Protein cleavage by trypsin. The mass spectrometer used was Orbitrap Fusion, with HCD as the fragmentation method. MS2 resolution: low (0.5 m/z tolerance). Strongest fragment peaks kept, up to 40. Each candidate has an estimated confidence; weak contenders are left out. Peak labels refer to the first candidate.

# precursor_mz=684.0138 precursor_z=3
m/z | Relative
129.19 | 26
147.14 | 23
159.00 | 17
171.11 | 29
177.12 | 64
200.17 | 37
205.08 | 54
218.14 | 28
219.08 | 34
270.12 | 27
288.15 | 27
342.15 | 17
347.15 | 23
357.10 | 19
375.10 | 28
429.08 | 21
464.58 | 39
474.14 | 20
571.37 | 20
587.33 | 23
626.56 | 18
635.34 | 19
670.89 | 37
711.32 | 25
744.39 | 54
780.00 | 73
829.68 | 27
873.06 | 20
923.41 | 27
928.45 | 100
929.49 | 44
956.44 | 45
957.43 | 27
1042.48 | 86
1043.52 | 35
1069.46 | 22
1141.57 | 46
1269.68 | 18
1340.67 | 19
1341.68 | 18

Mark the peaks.
147.14 (y1+), 218.14 (y2+), 587.33 (y6+), 928.45 (y9+), 1042.48 (y10+), 1141.57 (y11+), 571.37 (y11++), 1269.68 (y12+), 635.34 (y12++), 1340.67 (y13+), 670.89 (y13++), 744.39 (y14++), 780.00 (y15++), 829.68 (y16++), 873.06 (y17++), 923.41 (y18++), 205.08 (b2+), 200.17 (y2-H2O+), 288.15 (b3-H2O+), 375.10 (b4-H2O+), 474.14 (b5-H2O+), 177.12 (a2+), 929.49 (y9+ iso1), 1043.52 (y10+ iso1), 1341.68 (y13+ iso1)

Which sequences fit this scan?
1) TCTSVAFAQVNPEDKGALAK (99%)